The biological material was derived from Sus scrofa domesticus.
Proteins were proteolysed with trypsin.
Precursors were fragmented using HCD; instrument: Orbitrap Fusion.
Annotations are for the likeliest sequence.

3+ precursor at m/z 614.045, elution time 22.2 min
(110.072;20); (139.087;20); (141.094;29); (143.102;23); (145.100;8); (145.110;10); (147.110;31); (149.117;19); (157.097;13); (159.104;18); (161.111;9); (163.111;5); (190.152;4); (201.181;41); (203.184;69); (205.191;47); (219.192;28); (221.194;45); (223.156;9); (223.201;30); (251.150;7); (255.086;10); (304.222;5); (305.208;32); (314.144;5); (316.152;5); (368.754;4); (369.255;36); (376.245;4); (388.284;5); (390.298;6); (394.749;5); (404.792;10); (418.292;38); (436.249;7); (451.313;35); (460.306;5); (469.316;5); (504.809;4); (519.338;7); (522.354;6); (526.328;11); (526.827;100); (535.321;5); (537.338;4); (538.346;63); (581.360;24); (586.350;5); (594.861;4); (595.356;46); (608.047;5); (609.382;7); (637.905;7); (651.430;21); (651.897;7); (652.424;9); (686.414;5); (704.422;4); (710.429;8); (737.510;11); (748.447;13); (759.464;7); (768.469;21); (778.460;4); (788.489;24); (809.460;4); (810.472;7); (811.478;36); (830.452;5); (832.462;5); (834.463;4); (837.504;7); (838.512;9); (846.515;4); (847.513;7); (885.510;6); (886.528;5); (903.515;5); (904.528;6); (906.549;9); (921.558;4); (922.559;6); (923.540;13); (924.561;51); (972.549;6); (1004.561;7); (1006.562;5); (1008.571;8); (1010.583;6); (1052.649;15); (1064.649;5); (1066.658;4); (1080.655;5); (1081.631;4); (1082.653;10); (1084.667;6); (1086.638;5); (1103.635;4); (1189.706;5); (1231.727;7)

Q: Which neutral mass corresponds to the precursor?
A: Multiplying (m/z − 1.00728) by 3 gives a neutral mass of 1839.113 Da.

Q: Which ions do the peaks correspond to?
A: 451.313 -> y1, 538.346 -> y2, 651.430 -> y3, 788.489 -> y4, 394.749 -> y4²⁺, 903.515 -> y5, 1004.561 -> y6, 1103.635 -> y7, 737.510 -> b1, 369.255 -> b1²⁺, 469.316 -> b3²⁺, 1052.649 -> b4, 526.827 -> b4²⁺, 1189.706 -> b5, 595.356 -> b5²⁺, 651.897 -> b6²⁺, 885.510 -> y5-H2O, 460.306 -> b3-H2O²⁺, 586.350 -> b5-H2O²⁺, 686.414 -> b7-H2O²⁺, 608.047 -> parent-H2O³⁺, 110.072 -> immonium H

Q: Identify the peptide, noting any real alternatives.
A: [+304.2054]-K[+304.2054]VTDHISK[+304.2054]
Probability correct: 99%

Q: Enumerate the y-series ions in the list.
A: y1, y2, y3, y4, y5, y6 and y7.